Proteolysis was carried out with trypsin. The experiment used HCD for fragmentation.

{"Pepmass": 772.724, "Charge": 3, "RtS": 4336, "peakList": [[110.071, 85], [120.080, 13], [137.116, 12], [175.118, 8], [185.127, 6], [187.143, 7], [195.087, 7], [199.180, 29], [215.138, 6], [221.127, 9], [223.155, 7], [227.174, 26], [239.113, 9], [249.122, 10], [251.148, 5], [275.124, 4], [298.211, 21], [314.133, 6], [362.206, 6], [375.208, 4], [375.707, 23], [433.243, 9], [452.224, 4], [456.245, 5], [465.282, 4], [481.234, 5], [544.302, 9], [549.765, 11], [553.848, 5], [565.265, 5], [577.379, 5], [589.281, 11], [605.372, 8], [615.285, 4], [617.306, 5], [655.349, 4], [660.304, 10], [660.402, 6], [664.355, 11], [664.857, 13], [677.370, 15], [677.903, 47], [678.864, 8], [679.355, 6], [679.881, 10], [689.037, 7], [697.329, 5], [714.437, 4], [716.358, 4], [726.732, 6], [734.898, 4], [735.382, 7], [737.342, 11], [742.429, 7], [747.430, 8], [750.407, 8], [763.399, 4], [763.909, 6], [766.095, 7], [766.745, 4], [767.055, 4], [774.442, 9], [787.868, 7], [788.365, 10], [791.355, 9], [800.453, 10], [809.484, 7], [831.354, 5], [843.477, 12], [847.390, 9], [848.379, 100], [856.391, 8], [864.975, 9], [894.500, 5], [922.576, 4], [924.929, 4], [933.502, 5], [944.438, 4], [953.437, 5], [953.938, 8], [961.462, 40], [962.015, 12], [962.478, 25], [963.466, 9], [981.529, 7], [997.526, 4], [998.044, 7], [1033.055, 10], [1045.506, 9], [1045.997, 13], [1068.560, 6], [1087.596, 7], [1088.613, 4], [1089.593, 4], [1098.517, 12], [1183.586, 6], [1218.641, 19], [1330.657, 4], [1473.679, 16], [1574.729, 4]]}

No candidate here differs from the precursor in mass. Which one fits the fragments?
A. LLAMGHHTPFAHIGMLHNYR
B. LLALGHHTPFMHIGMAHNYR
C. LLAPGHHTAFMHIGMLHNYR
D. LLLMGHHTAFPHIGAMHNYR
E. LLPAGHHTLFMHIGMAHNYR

Candidate B: LLALGHHTPFMHIGMAHNYR.

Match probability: 0.99
Labelled peaks: immonium H (110.071), immonium F (120.080), y1 (175.118), LA internal (185.127), GH internal (195.087), a2 (199.180), HI-CO internal (223.155), b2 (227.174), HT internal (239.113), HI internal (251.148), HH internal (275.124), b3 (298.211), y3 (452.224), y8++ (481.234), b10++ (544.302), y9++ (549.765), a6 (577.379), y4 (589.281), b6 (605.372), y10++ (615.285), y18+++ (697.329), a7 (714.437), b13++ (734.898), y12++ (737.342), b7 (742.429), b14++ (763.399), precursor-NH3+++ (767.055), y13++ (787.868), y13++ isotope (788.365), y6 (791.355), y7-NH3 (831.354), b8 (843.477), y14-H2O++ (847.390), y7 (848.379), y14++ (856.391), y15++ (924.929), y8-NH3 (944.438), y16++ (953.437), y16++ isotope (953.938), y8 (961.462), y18++ (1045.506), b10 (1087.596), y9 (1098.517), b11 (1218.641), y12 (1473.679), y13 (1574.729)